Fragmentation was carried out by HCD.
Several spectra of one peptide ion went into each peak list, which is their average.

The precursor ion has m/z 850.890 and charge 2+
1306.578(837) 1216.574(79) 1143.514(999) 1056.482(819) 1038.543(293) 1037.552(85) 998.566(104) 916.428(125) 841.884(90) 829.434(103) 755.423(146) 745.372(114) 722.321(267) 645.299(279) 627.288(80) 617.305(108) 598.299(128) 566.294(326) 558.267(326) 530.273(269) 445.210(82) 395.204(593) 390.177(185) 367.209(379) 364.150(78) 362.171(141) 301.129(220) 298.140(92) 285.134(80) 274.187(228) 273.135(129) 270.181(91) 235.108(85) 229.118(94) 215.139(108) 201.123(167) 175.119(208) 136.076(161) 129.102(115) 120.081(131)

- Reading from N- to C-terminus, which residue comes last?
  Arginine (R).

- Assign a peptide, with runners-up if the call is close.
  - SGLHYSPMFDYEVR (prob. 99%)

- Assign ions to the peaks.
  120.08 [immonium F]; 136.08 [immonium Y]; 175.12 [y1]; 201.12 [int EV-CO]; 229.12 [int EV]; 273.14 [int HY-CO]; 274.19 [y2]; 301.13 [int HY]; 367.21 [a4]; 395.20 [b4]; 530.27 [a5]; 558.27 [b5]; 566.29 [y4]; 617.31 [a6]; 627.29 [b6-H2O]; 645.30 [b6]; 722.32 [y11++]; 841.88 [precursor-H2O++]; 1056.48 [y8]; 1143.51 [y9]; 1306.58 [y10]